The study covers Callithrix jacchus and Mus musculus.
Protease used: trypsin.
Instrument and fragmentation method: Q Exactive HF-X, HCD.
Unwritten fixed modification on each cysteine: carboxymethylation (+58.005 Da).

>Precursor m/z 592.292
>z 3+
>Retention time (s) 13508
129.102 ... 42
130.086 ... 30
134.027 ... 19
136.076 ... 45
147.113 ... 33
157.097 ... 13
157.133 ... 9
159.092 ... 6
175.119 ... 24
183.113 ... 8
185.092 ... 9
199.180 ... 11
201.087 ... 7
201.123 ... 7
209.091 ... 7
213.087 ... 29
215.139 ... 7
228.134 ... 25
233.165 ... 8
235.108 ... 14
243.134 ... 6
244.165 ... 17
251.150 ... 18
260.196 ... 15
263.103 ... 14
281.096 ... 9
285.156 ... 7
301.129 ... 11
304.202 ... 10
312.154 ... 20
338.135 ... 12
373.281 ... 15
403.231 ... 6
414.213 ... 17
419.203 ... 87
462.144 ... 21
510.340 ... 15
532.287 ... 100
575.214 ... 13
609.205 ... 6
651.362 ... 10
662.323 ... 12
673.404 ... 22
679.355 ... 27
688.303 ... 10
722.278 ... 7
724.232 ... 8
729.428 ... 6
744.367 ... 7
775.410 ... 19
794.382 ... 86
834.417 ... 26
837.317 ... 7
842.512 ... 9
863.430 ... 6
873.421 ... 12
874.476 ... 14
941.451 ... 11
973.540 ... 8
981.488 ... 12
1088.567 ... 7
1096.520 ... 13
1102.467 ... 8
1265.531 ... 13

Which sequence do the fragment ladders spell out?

Precursor: m/z 592.292; charge: 3+; neutral mass: 1773.854 Da.

y series from the C-terminal end, starting value H2O + H+ (19.018):
y1 147.113: +128.095 = K
y2 260.196: +113.083 = L/I
y3 373.281: +113.085 = L/I
y4 510.340: +137.059 = H
y5 673.404: +163.064 = Y
y6 834.417: +161.013 = C(+58.01)
y7 981.488: +147.071 = F
y8 1096.520: +115.032 = D
Interval from the last y ion to the full peptide (MH+): 678.34 = an open gap

b series | from N-terminus | start H+ (1.007):
b(n) 419.203: +418.196 = an open gap
b(n) 532.287: +113.084 = L/I
b(n) 679.355: +147.068 = F
b(n) 794.382: +115.027 = D
b(n) 941.451: +147.069 = F
b(n) 1102.467: +161.016 = C(+58.01)
b(n) 1265.531: +163.064 = Y

From these steps alone: [418.196]LFDFCYHLLK. Read L as L or I.

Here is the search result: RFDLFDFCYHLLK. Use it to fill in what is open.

418.196 Da is RFD, whose residues add up to 418.196.
Its calculated mass is 1773.855 Da, and the precursor gives 1773.854.

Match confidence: high
Peaks accounted for: 147.113 [y(1)] | 260.196 [y(2)] | 373.281 [y(3)] | 510.340 [y(4)] | 673.404 [y(5)] | 834.417 [y(6)] | 981.488 [y(7)] | 1096.520 [y(8)] | 419.203 [b(3)] | 532.287 [b(4)] | 679.355 [b(5)] | 794.382 [b(6)] | 941.451 [b(7)] | 1102.467 [b(8)] | 1265.531 [b(9)] | 129.102 [y(1)-18] | 130.086 [y(1)-17] | 662.323 [b(5)-17] | 651.362 [a(5)] | 235.108 [internal-FD-28] | 251.150 [internal-HL] | 263.103 [internal-FD] | 301.129 [internal-YH] | 414.213 [internal-YHL] | 462.144 [internal-CYH] | 136.076 [immonium Y]